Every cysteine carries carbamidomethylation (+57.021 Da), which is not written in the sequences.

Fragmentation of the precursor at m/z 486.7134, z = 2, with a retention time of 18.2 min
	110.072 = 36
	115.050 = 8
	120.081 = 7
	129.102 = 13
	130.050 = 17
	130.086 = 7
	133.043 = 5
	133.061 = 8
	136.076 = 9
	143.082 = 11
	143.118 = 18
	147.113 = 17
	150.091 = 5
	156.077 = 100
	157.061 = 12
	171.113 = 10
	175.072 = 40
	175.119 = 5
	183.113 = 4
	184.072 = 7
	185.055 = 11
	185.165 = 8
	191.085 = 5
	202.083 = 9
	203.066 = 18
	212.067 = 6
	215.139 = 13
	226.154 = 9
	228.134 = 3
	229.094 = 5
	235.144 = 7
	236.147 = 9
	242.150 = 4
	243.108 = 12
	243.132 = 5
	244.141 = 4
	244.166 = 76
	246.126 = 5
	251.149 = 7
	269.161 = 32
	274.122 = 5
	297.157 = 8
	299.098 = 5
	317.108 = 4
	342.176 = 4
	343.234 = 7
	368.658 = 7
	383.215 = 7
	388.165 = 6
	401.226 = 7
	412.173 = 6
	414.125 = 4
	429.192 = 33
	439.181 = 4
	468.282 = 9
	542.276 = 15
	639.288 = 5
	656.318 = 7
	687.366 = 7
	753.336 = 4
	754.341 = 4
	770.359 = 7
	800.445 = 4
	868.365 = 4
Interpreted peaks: immonium H at 110.072; immonium C(cam) at 133.043; y1 at 156.077; a2 at 175.072; int SN-H2O at 184.072; b2-H2O at 185.055; int SN at 202.083; b2 at 203.066; int NL at 228.134; int NN at 229.094; int LC-CO at 246.126; y2-H2O at 251.149; y2 at 269.161; int LC at 274.122; b3-H2O at 299.098; b3 at 317.108; int NNL at 342.176; int NLC at 388.165; b4-NH3 at 414.125; y3 at 429.192; y4 at 542.276; y5-NH3 at 639.288; y5 at 656.318; y6-NH3 at 753.336; y6 at 770.359
Top candidate: DSNNLCLH 0.99
Formula: C38H61N13O15S | Error: -0.9 ppm | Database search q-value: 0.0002 | Taxon: Homo sapiens | Residues whose order the peaks leave open: D1-S2

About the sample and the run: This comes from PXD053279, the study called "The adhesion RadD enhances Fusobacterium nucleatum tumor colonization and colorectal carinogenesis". Sample from Homo sapiens. The sample: strain: HCT116 (prey membrane proteins); material: streptavidin pull-down eluate; genotype: wild type F. nucleatum bait; treatment: bait: biotinylated F. nucleatum membrane proteins. The proteins were cleaved with trypsin. Mass spectrometer Q Exactive HF, fragmentation HCD.